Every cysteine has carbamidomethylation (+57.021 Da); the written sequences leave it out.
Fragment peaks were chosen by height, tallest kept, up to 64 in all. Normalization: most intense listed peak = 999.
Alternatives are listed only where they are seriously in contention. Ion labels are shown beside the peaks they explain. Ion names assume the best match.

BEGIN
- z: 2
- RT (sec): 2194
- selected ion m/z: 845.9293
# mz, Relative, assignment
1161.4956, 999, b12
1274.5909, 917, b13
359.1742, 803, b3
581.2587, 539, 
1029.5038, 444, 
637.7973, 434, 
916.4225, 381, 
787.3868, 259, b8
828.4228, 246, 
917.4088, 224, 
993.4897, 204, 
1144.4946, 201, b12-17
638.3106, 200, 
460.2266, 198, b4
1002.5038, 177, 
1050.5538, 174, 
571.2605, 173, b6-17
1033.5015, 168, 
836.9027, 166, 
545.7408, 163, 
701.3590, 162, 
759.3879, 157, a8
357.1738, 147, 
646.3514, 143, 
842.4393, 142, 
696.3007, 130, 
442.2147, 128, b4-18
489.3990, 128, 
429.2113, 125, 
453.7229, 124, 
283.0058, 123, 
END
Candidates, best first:
1. NMITGAAQMDGAILVVS [0.90]
PTMs: none
Formula: C71H123N19O24S2
Share of listed intensity explained: 45%
Bond coverage: 5 of 16
Precursor neutral mass: 1689.844 Da
Peptide ends: one end was not made by the enzyme
Order not shown by the fragments: N1-I3, G5-Q8, M9-A12, L14-S17

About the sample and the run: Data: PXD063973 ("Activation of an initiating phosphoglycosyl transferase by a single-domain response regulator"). The sample was obtained from Myxococcus xanthus DK 1622. Proteolysis: trypsin. Instrument: Orbitrap Exploris 480 (fragmentation by HCD).